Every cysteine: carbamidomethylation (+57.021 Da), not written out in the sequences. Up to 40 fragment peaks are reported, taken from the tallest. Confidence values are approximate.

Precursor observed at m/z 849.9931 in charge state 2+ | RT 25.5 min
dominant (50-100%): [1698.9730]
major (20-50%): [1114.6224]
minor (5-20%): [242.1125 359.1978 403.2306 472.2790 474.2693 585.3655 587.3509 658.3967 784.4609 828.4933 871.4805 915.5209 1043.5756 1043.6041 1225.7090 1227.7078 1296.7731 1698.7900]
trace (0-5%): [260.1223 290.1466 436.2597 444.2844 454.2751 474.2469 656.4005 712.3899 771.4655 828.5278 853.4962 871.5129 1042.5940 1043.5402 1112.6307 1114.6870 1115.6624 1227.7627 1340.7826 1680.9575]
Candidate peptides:
1) STAVLLAQSGLALALDR [99%]
Elemental formula: C74H131N21O24
Error: +2.4 ppm
Matched intensity: 82%
Order not shown by the fragments: S1-A3, D16-R17
Annotated peaks:
b3-H2O: 242.11
b3: 260.12
y2: 290.15
b4: 359.20
y3: 403.23
a5: 444.28
b5-H2O: 454.28
b5: 472.28
y4: 474.27
b6: 585.37
y5: 587.35
b7: 656.40
y6: 658.40
y7: 771.47
b8: 784.46
y8: 828.49
b9: 871.48
y9: 915.52
y10: 1043.58
b12: 1112.63
y11: 1114.62
b13: 1225.71
y12: 1227.71
b14: 1296.77
y13: 1340.78
precursor: 1698.97

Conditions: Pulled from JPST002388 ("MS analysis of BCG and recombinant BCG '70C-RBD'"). Experimental condition: organism: Mycobacterium bovis BCG; medium: Sauton medium; extract: SDS-PAGE gel band, in-gel trypsin digest. Protein digestion was performed with trypsin. Acquisition instrument: TripleTOF 5600.